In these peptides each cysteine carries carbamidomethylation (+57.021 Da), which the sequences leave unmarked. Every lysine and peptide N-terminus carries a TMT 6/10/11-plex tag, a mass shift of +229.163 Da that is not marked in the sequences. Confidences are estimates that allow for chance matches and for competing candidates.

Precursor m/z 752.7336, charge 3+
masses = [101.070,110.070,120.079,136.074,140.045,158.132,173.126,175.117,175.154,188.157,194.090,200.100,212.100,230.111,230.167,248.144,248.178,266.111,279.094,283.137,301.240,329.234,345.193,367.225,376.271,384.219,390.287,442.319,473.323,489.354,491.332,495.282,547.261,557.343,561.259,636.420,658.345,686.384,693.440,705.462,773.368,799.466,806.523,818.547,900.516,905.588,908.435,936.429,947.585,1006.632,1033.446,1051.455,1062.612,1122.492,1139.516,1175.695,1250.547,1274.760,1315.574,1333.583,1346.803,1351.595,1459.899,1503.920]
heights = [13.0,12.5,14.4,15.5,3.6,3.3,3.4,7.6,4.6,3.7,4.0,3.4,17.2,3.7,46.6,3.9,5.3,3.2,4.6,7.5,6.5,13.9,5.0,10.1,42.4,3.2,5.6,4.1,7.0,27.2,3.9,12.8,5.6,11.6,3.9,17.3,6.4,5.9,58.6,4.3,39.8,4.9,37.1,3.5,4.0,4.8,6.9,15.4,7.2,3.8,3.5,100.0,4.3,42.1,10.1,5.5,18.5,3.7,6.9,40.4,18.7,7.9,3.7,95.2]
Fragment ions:
  376.271 y1 +K
  489.354 y2 +L
  636.420 y3 +F
  693.440 y4 +G
  806.523 y5 +I
  905.588 y6 +V
  1006.632 y7 +T
  367.225 b1 +H
  495.282 b2 +Q
  248.144 b2++
  658.345 b3 +Y
  773.368 b4 +D
  936.429 b5 +Y
  1051.455 b6 +D
  1122.492 b7 +A
  1250.547 b8 +Q
  1351.595 b9 +T
  1033.446 b6-H2O
  1333.583 b9-H2O
  908.435 a5
  200.100 int AQ
  212.100 int QT-H2O
  230.111 int QT
  279.094 int YD
  101.070 immonium Q
  110.070 immonium H
  120.079 immonium F
  136.074 immonium Y
  230.167 whole tag
Top hit: HQYDYDAQTVIGFLK (prob. 0.99)
PTMs: only the fixed ones
Molecular formula: C99[13C]8H160N22[15N]2O29
Calculated mass: 2255.1992 Da
Intensity explained: 68%
Cleavages seen: 14 of 14
Organism: Nematostella vectensis
Residues whose order the peaks leave open: none

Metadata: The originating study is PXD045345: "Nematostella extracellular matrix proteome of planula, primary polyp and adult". Organism(s): Nematostella vectensis. Sample conditions: material: decellularized mesoglea (extracellular matrix). Protease: trypsin. What were the spectra measured on? Q Exactive.